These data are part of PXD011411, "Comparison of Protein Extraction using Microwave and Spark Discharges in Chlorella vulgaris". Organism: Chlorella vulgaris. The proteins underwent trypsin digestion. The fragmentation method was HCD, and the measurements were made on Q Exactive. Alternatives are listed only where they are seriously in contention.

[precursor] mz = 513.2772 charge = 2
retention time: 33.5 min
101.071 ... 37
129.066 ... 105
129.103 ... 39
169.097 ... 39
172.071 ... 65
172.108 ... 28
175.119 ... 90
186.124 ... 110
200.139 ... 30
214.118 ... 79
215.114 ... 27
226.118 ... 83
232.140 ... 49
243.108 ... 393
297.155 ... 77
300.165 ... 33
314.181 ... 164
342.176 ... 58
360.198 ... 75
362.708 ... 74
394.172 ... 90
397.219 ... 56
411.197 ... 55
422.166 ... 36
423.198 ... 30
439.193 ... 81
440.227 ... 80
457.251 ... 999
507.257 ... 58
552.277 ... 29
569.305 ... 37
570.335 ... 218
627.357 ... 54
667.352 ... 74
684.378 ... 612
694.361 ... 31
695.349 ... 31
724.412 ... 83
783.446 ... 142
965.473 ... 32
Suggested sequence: AGNVNLPGAGR (prob. 0.99)
Monoisotopic mass: 1024.5414 Da | Matched intensity: 80% | Bonds covered: 8 of 10 | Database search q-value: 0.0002 | Source protein: Uncharacterized protein (D9Q98_004762, A0A9D4YXR7) | Position in protein: 577-587 | Organism: Chlorella vulgaris | Precursor neutral mass: 1024.540 Da
Ion assignments:
175.119 y(1)
232.140 y(2)
360.198 y(4)
457.251 y(5)
570.335 y(6)
684.378 y(7)
783.446 y(8)
129.066 b(2)
243.108 b(3)
342.176 b(4)
569.305 b(6)
440.227 y(5)-NH3
667.352 y(7)-NH3
439.193 b(5)-NH3
552.277 b(6)-NH3
101.071 a(2)
215.114 a(3)
314.181 a(4)
172.071 int GN
186.124 int NV-CO
214.118 int NV
226.118 int PGA